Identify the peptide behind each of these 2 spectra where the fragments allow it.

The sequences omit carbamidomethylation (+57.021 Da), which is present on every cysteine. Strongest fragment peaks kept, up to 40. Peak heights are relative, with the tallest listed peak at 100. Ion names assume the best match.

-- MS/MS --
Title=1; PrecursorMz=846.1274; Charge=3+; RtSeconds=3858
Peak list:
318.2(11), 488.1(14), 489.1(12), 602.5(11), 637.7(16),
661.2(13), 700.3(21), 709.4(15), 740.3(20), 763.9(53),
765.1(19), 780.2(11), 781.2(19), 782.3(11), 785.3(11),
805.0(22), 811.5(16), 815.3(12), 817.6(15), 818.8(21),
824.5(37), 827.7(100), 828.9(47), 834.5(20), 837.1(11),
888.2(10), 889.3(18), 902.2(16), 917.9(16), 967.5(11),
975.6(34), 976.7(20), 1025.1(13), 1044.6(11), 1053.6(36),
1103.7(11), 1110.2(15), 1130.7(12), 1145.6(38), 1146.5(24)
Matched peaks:
mz,ion
888.2,y8
975.6,y9 +S
1103.7,y10 +Q
902.2,y16++
740.3,y20+++
1145.6,y21++ +A
763.9,y21+++
318.2,b3 +FVA
781.2,b14++
824.5,b15++ +S
917.9,b17++ +GE
967.5,b18++ +V
1130.7,b21++ +DVL
488.1,y4 or y9++
976.7,y9 isotope
Candidates:
1) FVALSSKDRFPALQSGEVDVLTR at M+1 | 0.50
2) FVALSSKDRFPALQ[Deamidated]SGEVDVLTR | 0.40
The 1 Da shift has two readings: isotope or deamidation.

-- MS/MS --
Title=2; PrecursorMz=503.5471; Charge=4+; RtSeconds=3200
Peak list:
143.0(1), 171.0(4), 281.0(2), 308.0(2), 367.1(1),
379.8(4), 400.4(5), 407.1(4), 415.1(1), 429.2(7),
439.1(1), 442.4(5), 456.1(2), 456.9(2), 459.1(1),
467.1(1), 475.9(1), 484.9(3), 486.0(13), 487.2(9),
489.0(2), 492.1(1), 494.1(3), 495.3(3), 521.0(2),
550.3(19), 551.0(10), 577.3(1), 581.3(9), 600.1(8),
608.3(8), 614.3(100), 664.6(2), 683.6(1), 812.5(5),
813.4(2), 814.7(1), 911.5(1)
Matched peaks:
mz,ion
379.8,y7++
429.2,y8++ +V
486.0,y9++ +I
550.3,y10++ +E
600.1,y11++ +V
400.4,y11+++
664.6,y12++ +E
581.3,y16+++
614.3,y17+++ +V
171.0,b2 +GI
812.5,b8
911.5,b9 +V
521.0,b10++ +E
608.3,y17-H2O+++
813.4,b8 isotope
Candidates:
1) GIVKVGEEVEIVGIRPTSK at M+1 | 0.90
Formula: C89H156N24O28
Intensity explained: 76%
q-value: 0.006
Residues the ladder does not order: G1-I2, K4-E7, G13-K19

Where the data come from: Protein digestion was performed with trypsin. Analysis was carried out on LTQ Orbitrap Elite. Low-resolution MS/MS; allow 0.5 m/z on fragment masses.